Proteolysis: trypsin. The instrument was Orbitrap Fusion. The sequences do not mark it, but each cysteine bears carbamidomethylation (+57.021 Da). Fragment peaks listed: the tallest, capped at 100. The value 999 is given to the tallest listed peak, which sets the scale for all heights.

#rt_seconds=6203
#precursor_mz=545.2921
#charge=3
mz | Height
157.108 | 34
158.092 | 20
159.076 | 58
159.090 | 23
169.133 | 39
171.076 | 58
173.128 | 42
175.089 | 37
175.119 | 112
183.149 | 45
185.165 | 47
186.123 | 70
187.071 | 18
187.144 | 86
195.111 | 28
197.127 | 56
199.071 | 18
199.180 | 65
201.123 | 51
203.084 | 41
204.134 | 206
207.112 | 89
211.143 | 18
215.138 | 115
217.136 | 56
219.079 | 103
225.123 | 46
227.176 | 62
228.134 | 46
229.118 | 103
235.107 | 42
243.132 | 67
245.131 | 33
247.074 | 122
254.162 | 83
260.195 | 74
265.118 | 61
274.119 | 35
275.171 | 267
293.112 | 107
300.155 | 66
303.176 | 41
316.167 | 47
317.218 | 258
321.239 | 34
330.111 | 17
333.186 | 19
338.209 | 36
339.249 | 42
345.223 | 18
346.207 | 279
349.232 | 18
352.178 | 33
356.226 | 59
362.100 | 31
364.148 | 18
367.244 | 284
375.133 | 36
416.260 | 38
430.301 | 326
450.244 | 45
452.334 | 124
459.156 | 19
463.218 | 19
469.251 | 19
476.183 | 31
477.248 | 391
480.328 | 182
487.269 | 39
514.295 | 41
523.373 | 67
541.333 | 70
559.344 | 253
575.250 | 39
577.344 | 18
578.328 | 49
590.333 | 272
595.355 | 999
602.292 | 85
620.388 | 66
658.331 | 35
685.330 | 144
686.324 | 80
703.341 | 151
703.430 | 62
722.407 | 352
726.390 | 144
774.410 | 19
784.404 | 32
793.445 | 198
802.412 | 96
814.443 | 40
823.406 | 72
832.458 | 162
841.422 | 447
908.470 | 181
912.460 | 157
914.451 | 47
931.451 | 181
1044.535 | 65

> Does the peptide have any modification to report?
No reportable modification.

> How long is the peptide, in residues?
Number of residues: 14.

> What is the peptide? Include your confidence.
{"RPIIDMDAYELGLK": 0.99}

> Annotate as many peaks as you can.
b5 at 595.355; b7 at 841.422; y6 at 722.407; y4 at 430.301; b3 at 367.244; y3 at 317.218; y5 at 559.344; y7 at 793.445; b4 at 480.328; y8 at 908.470; b8 at 912.460; b6 at 726.390; a4 at 452.334; internal-DM at 247.074; internal-EL-CO at 215.138; b3-H2O^2+ at 175.119; internal-YE at 293.112; internal-DM-CO at 219.079; internal-ID at 229.118; internal-AY-CO at 207.112; b2 at 254.162; y2 at 260.195; b7-H2O at 823.406; y5-H2O at 541.333; internal-EL at 243.132; internal-ELG at 300.155; internal-II-CO at 199.180; internal-II at 227.176; internal-YE-CO at 265.118; internal-DA-CO at 159.076; internal-ID-CO at 201.123; b5-NH3 at 578.328; internal-EL-H2O at 225.123; internal-PI-CO at 183.149; internal-AY at 235.107; a3 at 339.249; internal-DMD at 362.100; internal-YELG at 463.218; internal-PI at 211.143; internal-DA at 187.071; b5-H2O at 577.344; internal-AYE at 364.148; b3-H2O at 349.232
Likely also present: KVQMDTVELLMAAGK/3 at m/z 545.29, with y2 at 204.134; y3 at 275.171; y4 at 346.207; b3 at 356.226; y5 at 477.248; b4 at 487.269; y6 at 590.333; b5 at 602.292; b6 at 703.341; b7 at 802.412; y8 at 832.458; b8 at 931.451; b9 at 1044.535